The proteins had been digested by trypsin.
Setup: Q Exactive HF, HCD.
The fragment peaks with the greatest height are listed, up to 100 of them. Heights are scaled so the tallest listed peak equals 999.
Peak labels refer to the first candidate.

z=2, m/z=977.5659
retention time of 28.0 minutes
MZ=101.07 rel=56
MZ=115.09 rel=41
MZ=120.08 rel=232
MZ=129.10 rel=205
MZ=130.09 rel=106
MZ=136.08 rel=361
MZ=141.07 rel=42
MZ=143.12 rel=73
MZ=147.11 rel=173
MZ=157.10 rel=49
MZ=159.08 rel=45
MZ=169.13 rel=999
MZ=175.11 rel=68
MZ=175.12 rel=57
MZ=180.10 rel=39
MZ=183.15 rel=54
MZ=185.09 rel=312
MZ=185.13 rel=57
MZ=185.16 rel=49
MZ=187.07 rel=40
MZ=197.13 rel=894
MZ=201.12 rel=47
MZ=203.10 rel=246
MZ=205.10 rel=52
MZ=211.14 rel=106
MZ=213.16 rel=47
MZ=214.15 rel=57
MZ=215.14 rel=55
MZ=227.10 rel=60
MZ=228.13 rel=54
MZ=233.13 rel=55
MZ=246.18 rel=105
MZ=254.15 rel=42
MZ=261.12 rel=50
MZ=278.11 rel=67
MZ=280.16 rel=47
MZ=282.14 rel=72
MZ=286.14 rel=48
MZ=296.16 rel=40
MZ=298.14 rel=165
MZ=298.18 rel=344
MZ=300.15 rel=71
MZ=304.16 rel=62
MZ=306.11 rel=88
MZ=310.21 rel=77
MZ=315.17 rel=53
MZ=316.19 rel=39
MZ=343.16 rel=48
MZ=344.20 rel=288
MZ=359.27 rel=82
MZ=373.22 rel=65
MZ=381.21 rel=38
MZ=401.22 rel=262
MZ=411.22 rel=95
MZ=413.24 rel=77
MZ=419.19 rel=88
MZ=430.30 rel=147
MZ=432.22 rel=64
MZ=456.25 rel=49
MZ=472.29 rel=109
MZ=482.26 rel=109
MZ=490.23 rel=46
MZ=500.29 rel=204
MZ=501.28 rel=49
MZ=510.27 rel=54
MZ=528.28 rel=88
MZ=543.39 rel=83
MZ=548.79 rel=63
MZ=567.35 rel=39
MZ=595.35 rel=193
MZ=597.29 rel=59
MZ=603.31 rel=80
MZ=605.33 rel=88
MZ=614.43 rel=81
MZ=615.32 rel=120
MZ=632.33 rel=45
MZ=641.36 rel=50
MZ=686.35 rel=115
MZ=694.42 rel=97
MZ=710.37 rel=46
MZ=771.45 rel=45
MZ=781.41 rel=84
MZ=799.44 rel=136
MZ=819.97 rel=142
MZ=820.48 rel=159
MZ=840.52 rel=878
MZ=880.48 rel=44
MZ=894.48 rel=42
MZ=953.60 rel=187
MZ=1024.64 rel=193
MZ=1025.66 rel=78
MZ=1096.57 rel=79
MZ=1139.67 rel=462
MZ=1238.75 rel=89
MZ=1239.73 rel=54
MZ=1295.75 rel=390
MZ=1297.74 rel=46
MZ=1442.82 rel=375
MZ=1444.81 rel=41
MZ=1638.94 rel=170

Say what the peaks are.
y1 147.11, y2 246.18, y3 359.27, y4 430.30, y5 543.39, y6 614.43, y8 840.52, y9 953.60, y10 1024.64, y11 1139.67, y13 1295.75, y14 1442.82, y15^2 771.45, y16 1638.94, y16^2 819.97, b2 203.10, b3 316.19, b4 413.24, y1-H2O 129.10, y1-NH3 130.09, b2-H2O 185.09, b3-H2O 298.18, a2 175.11, internal VDA 286.14, internal PEA 298.14, internal DAL 300.15, internal VFG 304.16, internal IPV 310.21, internal GVDA 343.16, internal PVF 344.20, internal PVFG 401.22, internal ALPE 411.22, internal PEALA 482.26, internal PVFGV 500.29, internal PEALAL 595.35, internal PVFGVD 615.32, Imm-F 120.08, y16^2 13C 820.48

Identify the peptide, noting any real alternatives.
TTIPVFGVDALPEALALVK
Confidence: confident